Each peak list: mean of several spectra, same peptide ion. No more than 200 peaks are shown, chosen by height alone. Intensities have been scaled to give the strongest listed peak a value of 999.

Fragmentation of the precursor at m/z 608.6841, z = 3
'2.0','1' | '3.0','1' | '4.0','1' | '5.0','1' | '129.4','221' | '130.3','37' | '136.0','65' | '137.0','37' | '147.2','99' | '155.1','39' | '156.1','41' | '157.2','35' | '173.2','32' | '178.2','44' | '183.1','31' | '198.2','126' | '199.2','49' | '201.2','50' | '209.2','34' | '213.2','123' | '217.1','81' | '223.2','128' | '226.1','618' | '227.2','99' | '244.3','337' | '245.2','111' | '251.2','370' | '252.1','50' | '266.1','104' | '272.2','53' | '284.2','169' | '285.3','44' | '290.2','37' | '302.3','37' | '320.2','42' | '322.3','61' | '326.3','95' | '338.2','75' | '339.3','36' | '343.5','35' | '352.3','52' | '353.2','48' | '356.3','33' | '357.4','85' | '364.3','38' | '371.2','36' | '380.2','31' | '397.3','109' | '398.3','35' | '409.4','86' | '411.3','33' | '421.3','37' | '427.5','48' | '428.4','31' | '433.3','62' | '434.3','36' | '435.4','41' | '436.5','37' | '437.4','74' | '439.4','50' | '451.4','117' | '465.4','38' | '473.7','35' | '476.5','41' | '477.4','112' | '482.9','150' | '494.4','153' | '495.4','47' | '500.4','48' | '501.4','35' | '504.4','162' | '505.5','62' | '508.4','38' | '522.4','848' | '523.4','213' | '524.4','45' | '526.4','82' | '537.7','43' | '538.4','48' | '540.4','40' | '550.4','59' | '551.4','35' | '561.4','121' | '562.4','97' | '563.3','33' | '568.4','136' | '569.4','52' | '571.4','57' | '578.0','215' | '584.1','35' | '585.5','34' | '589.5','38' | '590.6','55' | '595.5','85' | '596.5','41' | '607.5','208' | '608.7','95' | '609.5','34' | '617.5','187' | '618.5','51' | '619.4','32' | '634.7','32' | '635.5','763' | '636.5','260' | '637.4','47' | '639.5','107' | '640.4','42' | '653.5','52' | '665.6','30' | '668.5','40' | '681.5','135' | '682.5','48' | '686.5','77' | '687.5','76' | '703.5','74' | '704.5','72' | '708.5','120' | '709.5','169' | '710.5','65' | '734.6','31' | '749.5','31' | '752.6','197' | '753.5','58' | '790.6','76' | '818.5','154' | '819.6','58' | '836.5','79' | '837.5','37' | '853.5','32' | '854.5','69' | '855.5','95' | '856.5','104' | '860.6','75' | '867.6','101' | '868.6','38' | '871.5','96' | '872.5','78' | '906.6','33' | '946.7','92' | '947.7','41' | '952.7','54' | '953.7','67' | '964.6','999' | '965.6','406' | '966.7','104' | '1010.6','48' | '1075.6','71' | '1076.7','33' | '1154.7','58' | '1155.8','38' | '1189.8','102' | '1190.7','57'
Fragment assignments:
y8 964.6
b5 522.4
b6 635.5
b4(2+) 226.1
y8 isotope 965.6
b2 251.2
b6 isotope 636.5
b5 isotope 523.4
y6 752.6
b6-H2O 617.5
y2 284.2
b5-H2O 504.4
a5 494.4
y8(2+) 482.9
a2 223.2
b4 451.4
y3 397.3
y5 639.5
y2-H2O 266.1
y10 1189.8
y7 867.6
y1 147.2
y10(2+) 595.5
y4 526.4
b8 860.6
b3 338.2
b5-H2O isotope 505.5
b4-H2O 433.3
y6 isotope 753.5
y10 isotope 1190.7
b6-H2O isotope 618.5
y5 isotope 640.4
y7 isotope 868.6
y3 isotope 398.3
First choice: HLSLAIPQPDLLELHK
Probability: 0.99
Formula: C84H138N22O23
Calculated mass: 1823.0305 Da
Bond coverage: 13 of 15

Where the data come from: Source species: Zea mays. Method used for fragmentation: HCD. The fragment scans are low resolution (about ±0.5 m/z).